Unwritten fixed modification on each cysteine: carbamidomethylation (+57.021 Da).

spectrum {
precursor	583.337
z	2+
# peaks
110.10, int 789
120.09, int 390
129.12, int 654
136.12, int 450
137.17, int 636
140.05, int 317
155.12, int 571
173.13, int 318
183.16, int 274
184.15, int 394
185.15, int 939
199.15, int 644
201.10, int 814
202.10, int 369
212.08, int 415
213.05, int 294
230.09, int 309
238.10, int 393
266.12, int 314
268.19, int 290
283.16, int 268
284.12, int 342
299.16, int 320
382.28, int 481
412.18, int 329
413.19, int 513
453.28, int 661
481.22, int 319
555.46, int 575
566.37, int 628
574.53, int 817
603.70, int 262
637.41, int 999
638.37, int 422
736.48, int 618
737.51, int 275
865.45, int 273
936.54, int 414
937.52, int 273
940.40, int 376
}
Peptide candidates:
#1 QTAEVALANLK[Label:13C(6)15N(2)] 0.99
Molecular formula: C44[13C]6H88N12[15N]2O17; Share of listed intensity explained: 47%
Explained peaks:
637.41	y6
574.53	precursor-18^2
453.28	y4
566.37	y5
736.48	y7
155.12	y1
413.19	b4-17
382.28	y3
638.37	y6 iso1
212.08	b2-18
936.54	y9
284.12	b3-17 or y5^2
412.18	b4-18
230.09	b2
268.19	y2
737.51	y7 iso1
865.45	y8
937.52	y9 iso1
283.16	b3-18

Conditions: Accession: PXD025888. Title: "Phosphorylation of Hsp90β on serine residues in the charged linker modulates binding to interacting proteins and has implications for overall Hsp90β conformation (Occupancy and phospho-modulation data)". The sample was obtained from Homo sapiens. Run on Orbitrap Fusion. Fragment m/z values are accurate only to about 0.5.